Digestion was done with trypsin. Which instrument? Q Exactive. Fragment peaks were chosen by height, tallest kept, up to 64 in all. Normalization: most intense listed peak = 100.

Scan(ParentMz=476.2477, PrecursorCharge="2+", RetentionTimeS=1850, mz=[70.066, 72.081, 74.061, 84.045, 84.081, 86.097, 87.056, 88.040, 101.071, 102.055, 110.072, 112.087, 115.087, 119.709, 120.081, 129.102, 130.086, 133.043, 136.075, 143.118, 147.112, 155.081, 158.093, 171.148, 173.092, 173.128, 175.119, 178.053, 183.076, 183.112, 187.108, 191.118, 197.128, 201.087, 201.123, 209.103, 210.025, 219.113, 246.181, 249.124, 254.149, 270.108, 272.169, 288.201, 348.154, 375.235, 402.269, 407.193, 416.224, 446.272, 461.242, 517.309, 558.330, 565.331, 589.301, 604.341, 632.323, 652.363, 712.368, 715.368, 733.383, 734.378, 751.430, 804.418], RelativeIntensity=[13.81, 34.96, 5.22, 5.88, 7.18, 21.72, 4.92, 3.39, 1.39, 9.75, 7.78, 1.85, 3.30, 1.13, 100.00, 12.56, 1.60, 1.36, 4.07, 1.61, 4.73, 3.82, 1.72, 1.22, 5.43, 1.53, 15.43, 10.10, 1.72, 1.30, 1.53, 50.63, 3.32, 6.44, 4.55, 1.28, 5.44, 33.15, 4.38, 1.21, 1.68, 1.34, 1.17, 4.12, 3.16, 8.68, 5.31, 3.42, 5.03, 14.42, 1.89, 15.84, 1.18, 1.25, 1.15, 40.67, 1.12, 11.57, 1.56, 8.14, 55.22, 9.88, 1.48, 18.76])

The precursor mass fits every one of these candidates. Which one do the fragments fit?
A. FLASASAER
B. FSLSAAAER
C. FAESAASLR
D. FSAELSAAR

Candidate C: FAESAASLR.

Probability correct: 0.99
Fragment matches: imm(E-H2O) at 84.045 | imm(L/I) at 86.097 | imm(E) at 102.055 | imm(R-NH3) at 112.087 | imm(F) at 120.081 | y1-NH3 at 158.093 | int(SL-CO) at 173.128 | y1 at 175.119 | int(SL-H2O) at 183.112 | a2 at 191.118 | int(SL) at 201.123 | b2 at 219.113 | y2 at 288.201 | b3 at 348.154 | y3 at 375.235 | y4 at 446.272 | y5 at 517.309 | y6 at 604.341 | y7-H2O at 715.368 | y7 at 733.383 | y8 at 804.418
Probably mixed in: EAVSYGVVK [z=2] - y1 at 147.112 | b2 at 201.087 | y2 at 246.181 | y4 at 402.269 | y5 at 565.331 | y6 at 652.363 | y7 at 751.430